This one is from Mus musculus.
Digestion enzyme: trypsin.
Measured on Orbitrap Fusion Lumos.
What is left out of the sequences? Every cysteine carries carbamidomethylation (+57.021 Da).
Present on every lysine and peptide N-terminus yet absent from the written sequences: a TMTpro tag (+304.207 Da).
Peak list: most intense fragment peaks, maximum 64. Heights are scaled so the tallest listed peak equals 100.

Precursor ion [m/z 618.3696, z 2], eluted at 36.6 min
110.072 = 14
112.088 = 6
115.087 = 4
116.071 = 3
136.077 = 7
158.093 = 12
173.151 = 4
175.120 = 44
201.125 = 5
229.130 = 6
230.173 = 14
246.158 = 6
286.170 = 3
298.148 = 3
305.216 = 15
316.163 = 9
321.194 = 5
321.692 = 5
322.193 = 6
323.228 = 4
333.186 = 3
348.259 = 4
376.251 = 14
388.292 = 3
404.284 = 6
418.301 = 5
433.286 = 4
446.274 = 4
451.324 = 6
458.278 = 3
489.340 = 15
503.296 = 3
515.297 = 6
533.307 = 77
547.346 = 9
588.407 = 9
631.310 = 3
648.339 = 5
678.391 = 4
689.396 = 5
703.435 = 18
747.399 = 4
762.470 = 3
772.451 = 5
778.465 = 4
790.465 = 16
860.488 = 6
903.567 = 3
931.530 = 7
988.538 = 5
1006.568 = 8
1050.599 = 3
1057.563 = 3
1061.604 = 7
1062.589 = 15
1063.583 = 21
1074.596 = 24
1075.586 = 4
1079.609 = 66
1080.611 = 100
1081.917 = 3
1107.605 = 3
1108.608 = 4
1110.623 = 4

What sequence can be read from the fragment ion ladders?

Since the precursor at m/z 618.3696 has charge 2+, its neutral mass is 1234.725 Da.

Reading from the C-terminal end, the y series starts at water plus a proton (19.018):
y1 175.120: +156.102 = R
y2 246.158: +71.038 = A
y3 333.186: +87.028 = S
y4 446.274: +113.088 = L/I
y5 533.307: +87.033 = S
y6 648.339: +115.032 = D
y7 747.399: +99.060 = V
y8 860.488: +113.089 = L/I
The last y ion falls 375.24 short of MH+, which corresponds to A with the terminal +304.21

b series (read from the N-terminus; start 1.007, a proton):
b1 376.251: +375.244 = A with the terminal +304.21
b2 489.340: +113.089 = L/I
b3 588.407: +99.067 = V
b4 703.435: +115.028 = D
b5 790.465: +87.030 = S

Peptide: ALVDSLSAR | calculated mass: 1234.721 Da. The ladders do not distinguish L from I.

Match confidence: confident
Assignments: 175.120 y1 | 246.158 y2 | 333.186 y3 | 446.274 y4 | 533.307 y5 | 648.339 y6 | 747.399 y7 | 860.488 y8 | 376.251 b1 | 489.340 b2 | 588.407 b3 | 703.435 b4 | 790.465 b5 | 158.093 y1-NH3 | 229.130 y2-NH3 | 316.163 y3-NH3 | 515.297 y5-H2O | 631.310 y6-NH3 | 772.451 b5-H2O | 348.259 a1 | 762.470 a5 | 112.088 immonium R-NH3 | 305.216 cleaved tag